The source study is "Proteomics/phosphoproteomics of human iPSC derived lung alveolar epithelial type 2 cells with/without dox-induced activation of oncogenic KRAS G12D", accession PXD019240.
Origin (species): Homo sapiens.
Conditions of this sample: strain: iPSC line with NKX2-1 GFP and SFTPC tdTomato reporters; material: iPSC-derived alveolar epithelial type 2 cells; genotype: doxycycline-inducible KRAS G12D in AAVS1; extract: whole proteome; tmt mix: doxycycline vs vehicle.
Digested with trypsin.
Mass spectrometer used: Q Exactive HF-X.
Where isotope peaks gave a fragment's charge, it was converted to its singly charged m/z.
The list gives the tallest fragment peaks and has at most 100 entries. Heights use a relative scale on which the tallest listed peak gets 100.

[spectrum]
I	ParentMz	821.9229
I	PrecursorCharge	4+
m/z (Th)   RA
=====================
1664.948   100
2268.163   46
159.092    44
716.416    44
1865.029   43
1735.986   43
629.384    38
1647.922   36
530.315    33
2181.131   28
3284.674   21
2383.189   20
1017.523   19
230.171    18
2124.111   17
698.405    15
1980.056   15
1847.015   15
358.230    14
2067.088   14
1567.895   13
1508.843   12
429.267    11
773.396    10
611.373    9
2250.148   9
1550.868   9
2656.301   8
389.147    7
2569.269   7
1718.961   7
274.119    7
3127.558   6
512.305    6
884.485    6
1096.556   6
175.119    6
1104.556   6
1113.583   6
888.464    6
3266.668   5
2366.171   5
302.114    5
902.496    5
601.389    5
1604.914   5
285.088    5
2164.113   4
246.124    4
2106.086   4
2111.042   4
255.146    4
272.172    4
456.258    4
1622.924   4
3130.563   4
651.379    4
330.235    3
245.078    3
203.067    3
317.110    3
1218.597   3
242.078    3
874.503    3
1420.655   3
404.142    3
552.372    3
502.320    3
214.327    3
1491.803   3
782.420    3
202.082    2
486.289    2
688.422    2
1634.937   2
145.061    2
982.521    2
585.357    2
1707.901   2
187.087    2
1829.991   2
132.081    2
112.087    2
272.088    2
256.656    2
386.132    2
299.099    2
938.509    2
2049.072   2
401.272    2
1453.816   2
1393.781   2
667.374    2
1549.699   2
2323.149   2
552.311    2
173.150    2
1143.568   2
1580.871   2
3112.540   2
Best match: (tmt)-QATVSWDSGGSDEAPPK(tmt)PSRPGYPSPR
How sure: high, 99%
Other candidates: n/a
Mods: a TMT 6/10/11-plex tag on the N-terminus and a TMT 6/10/11-plex tag on K17 | Elemental formula: C138[13C]8H224N38[15N]2O46 | Calculated mass: 3283.6627 Da | Precursor error: -0.1 ppm | Intensity explained: 89% | Bonds covered: 20 of 26 | Observed mass: 3283.662 Da | Order not fixed by the main ion series: P16-K17, P18-R20, P21-Y23, P24-S25
Peak labels: imm. R-17 at 112.087 | SG internal at 145.061 | imm. W at 159.092 | y1 at 175.119 | SGG internal at 202.082 | DS internal at 203.067 | cleaved tag at 230.171 | DE internal at 245.078 | SW-28 internal at 246.124 | y2-17 at 255.146 | y2 at 272.172 | SW internal at 274.119 | WD internal at 302.114 | DSGG internal at 317.110 | a1 at 330.235 | b1 at 358.230 | SWD internal at 389.147 | a2 at 401.272 | b2 at 429.267 | y4 at 456.258 | a3 at 502.320 | b3-18 at 512.305 | b3 at 530.315 | PPK(tmt) internal at 552.372 | a4 at 601.389 | b4-18 at 611.373 | b4 at 629.384 | a5 at 688.422 | b5-18 at 698.405 | b5 at 716.416 | y7 at 773.396 | a6 at 874.503 | b6-18 at 884.485 | b6 at 902.496 | b7 at 1017.523 | y10-17 at 1096.556 | b8 at 1104.556 | y10 at 1113.583 | b9-18 at 1143.568 | b10 at 1218.597 | b12 at 1420.655 | y11-17 at 1453.816 | b13 at 1549.699 | y12-17 at 1550.868 | y12 at 1567.895 | y13-17 at 1647.922 | y13 at 1664.948 | y14-17 at 1718.961 | y14 at 1735.986 | y15-18 at 1847.015 | y15 at 1865.029 | y16 at 1980.056 | y17-18 at 2049.072 | y17 at 2067.088 | y18-18 at 2106.086 | y18 at 2124.111 | y19-17 at 2164.113 | y19 at 2181.131 | y20-18 at 2250.148 | y20 at 2268.163 | y21-17 at 2366.171 | y21 at 2383.189 | y22 at 2569.269 | y23 at 2656.301 | p at 3284.674